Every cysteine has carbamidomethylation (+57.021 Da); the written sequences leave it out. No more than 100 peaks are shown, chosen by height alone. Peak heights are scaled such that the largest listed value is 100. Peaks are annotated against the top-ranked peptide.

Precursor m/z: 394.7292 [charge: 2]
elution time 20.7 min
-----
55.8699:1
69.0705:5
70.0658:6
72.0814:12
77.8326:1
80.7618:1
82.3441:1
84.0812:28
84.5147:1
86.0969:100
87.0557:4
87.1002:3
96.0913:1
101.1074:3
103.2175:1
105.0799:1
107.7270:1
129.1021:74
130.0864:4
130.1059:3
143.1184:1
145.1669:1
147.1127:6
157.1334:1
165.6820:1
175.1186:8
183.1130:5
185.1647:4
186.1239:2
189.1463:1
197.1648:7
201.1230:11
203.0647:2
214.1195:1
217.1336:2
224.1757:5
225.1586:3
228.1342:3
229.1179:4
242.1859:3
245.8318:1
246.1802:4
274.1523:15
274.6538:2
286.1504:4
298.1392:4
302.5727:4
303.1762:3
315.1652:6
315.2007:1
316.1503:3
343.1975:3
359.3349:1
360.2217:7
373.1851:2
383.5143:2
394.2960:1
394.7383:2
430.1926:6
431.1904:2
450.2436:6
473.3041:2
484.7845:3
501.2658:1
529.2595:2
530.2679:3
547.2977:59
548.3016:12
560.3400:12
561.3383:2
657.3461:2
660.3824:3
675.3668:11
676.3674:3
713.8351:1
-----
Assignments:
| m/z | ion |
|---|---|
| 147.11 | y1 |
| 246.18 | y2 |
| 360.22 | y3 |
| 473.30 | y4 |
| 560.34 | y5 |
| 675.37 | y6 |
| 229.12 | b2 |
| 316.15 | b3 |
| 129.10 | y1-H2O |
| 130.09 | y1-NH3 |
| 343.20 | y3-NH3 |
| 298.14 | b3-H2O |
| 201.12 | a2 |
| 315.17 | int SLN |
| 430.19 | int DSLN |
| 72.08 | Imm-V |
| 84.08 | Imm-K-NH3 |
| 86.10 | Imm-L/I |
| 87.06 | Imm-N |
| 101.11 | Imm-K |
| 87.10 | Imm-L/I iso1 |
| 130.11 | y1-H2O iso1 |
| 561.34 | y5 iso1 |
| 676.37 | y6 iso1 |
Proposed sequence: IDSLNVK, probability 99%
Calculated mass: 787.4440 Da | Matched intensity: 60% | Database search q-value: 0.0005 | From protein: Uncharacterized protein (ASPBRDRAFT_119451, A0A1L9USW0) | Residues: 623-629 | Measured neutral mass: 787.444 Da

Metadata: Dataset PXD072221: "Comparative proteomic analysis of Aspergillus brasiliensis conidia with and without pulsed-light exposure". Derived from Aspergillus brasiliensis CBS 101740. Experimental condition: strain: CBS 101740; material: conidia; treatment: pulsed light; dose: 1.24 J/cm2. Cleavage enzyme: trypsin. MS/MS acquired on Q Exactive HF.